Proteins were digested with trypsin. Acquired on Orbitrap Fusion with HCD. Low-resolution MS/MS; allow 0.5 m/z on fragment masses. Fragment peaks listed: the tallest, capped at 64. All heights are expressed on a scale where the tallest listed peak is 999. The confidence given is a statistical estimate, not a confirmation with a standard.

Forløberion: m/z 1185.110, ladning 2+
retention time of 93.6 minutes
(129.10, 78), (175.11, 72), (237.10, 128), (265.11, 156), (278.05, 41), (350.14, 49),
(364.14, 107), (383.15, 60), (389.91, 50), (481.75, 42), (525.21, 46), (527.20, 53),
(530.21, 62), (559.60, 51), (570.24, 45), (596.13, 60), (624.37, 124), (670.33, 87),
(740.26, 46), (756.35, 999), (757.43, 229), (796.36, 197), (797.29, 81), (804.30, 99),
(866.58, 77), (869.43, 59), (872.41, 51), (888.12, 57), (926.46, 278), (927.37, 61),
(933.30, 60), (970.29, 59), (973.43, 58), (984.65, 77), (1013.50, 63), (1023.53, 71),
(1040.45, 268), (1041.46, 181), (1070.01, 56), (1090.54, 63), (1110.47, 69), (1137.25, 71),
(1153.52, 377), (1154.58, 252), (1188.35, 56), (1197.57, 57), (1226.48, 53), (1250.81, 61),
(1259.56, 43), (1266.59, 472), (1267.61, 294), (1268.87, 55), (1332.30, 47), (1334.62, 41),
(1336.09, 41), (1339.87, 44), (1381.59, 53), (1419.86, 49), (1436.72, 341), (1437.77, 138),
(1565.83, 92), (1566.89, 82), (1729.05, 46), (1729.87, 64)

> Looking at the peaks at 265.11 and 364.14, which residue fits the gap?
Delta = 99.03; match: valine (V) (residue mass 99.07).

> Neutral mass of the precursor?
2368.205 Da, calculated as (m/z − 1.00728) × 2.

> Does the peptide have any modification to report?
No, none to report.

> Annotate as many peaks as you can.
175.11 is y1, 530.21 is y5, 756.35 is y7, 869.43 is y8, 926.46 is y9, 1040.45 is y10, 1153.52 is y11, 1266.59 is y12, 1436.72 is y14, 1565.83 is y15, 265.11 is b2, 364.14 is b3, 527.20 is b4, 804.30 is b6, 933.30 is b7, 1023.53 is y10-NH3, 1419.86 is y14-NH3, 973.43 is b8-NH3, 237.10 is a2, 757.43 is y7 13C, 927.37 is y9 13C, 1041.46 is y10 13C, 1154.58 is y11 13C, 1267.61 is y12 13C, 1437.77 is y14 13C, 1566.89 is y15 13C

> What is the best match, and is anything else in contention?
1. TYVYNYEGIILNGIPENGLAR, very high, 99%

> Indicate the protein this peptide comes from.
Vitellogenin-B2 (P19011), residues 29 to 49 (other genes whose proteins hold it: 3).

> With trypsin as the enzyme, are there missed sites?
No, none.

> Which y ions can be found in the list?
y1, y5, y7, y8, y9, y10, y11, y12, y14 and y15.

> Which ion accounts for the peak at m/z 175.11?
The peak at m/z 175.11 is the ion y1, which here means the last residue (R), charge 1+.